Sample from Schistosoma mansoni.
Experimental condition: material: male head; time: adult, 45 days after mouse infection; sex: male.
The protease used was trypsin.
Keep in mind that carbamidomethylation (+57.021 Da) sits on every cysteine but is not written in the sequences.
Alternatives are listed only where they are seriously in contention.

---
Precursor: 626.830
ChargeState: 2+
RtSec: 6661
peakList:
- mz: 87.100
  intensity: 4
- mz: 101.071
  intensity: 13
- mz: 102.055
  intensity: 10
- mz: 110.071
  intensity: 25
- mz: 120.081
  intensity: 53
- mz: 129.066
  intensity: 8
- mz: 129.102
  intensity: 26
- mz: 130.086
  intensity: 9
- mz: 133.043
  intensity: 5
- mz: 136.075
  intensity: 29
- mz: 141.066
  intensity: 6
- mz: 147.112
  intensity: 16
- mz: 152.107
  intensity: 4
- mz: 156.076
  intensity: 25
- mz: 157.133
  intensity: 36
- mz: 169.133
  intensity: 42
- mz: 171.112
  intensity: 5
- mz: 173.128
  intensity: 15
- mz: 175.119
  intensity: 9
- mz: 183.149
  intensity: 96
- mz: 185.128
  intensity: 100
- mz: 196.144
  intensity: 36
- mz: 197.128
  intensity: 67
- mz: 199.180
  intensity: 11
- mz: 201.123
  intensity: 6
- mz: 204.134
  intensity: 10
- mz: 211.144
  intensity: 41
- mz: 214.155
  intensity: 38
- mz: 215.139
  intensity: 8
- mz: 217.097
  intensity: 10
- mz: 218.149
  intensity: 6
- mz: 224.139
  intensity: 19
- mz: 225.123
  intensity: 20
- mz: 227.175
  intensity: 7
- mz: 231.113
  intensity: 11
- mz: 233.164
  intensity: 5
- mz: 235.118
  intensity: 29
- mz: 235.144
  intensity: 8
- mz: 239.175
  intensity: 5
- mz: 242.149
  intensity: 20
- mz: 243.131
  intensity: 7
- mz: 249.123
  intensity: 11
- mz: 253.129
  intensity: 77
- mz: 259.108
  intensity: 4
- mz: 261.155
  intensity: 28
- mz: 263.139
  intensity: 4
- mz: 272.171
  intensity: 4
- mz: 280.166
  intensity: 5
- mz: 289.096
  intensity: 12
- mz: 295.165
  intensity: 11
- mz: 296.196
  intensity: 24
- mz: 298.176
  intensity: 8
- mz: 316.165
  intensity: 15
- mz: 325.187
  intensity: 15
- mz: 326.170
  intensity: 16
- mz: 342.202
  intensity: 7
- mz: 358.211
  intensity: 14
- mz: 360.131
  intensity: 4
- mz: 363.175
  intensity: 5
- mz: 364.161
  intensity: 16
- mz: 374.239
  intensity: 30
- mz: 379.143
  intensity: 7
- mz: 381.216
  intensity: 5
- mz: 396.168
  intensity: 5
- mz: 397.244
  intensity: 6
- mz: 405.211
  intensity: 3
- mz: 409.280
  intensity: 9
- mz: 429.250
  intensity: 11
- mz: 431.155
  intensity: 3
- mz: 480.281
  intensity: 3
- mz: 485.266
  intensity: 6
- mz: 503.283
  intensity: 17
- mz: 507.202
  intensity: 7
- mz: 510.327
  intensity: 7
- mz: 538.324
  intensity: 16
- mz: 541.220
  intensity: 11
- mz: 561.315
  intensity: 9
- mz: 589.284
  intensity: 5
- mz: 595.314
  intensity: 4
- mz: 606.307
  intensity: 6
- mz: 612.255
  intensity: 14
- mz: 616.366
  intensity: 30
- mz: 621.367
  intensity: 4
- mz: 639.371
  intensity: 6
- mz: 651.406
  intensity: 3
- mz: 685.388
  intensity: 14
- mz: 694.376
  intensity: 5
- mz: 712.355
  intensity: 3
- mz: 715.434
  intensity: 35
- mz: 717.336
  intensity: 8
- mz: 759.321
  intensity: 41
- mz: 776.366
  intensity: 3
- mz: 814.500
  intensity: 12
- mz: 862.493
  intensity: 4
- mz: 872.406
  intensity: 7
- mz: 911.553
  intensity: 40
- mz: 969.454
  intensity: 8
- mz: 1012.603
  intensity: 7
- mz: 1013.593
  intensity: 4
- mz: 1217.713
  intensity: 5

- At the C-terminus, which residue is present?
  The residue is histidine (H).

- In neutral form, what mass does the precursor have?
  The neutral mass is 1251.645 Da, from (m/z − 1.00728) × 2.

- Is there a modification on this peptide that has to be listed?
  No, there is none to report.

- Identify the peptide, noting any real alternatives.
  IAVPIFACQPH
Confidence in the match: 99%
Not ruled out: none close

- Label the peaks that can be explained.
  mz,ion
101.071,imm. Q
110.071,imm. H
120.081,imm. F
133.043,imm. C(cam)
156.076,y1
157.133,a2
185.128,b2
235.118,y2-H2O
253.129,y2
358.211,internal-PIF
360.131,internal-ACQ
363.175,y3-H2O
364.161,y3-NH3
379.143,internal-FAC
429.250,internal-PIFA
507.202,internal-FACQ
541.220,y4
612.255,y5
717.336,internal-PIFACQ
759.321,y6
872.406,y7
969.454,y8

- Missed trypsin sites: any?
  None were missed.

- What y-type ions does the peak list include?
  y1, y2, y4, y5, y6, y7 and y8.

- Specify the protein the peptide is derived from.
  CD36-like class B scavenger receptor (Q304T1), residues 343 to 353; the same sequence is also encoded elsewhere (other genes: 1).